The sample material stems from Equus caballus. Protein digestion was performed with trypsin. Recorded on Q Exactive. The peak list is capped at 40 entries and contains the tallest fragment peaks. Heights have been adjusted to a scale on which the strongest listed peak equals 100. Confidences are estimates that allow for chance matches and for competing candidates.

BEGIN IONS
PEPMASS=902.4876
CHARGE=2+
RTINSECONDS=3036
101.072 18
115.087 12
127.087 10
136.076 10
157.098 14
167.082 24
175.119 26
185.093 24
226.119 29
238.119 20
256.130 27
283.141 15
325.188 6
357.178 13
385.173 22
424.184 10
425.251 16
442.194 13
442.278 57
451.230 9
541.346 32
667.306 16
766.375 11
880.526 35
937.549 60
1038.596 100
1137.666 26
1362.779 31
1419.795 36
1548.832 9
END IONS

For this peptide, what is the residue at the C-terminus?
That is arginine (R).

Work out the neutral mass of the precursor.
It comes to 1802.961 Da, via (m/z − 1.00728) × 2.

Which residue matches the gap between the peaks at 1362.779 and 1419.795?
The spacing comes out at 57.016. That corresponds to glycine (G), residue mass 57.021.

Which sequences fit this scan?
1. PSAEGPQVTGPIEVPVAR | 99%

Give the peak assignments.
175.119: y1, 442.278: y4, 541.346: y5, 880.526: y8, 937.549: y9, 1038.596: y10, 1137.666: y11, 1362.779: y13, 1419.795: y14, 1548.832: y15, 185.093: b2, 256.130: b3, 385.173: b4, 442.194: b5, 667.306: b7, 766.375: b8, 425.251: y4-NH3, 167.082: b2-H2O, 238.119: b3-H2O, 424.184: b5-H2O, 157.098: a2, 357.178: a4, 226.119: internal PQ, 283.141: internal GPQ, 325.188: internal PQV, 101.072: imm Q

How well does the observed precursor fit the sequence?
The calculated m/z is 902.4836, so the error is +4.4 ppm.

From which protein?
Cysteine-rich protein 2 (CRIP2, A0A9L0SV04), residues 80 to 97.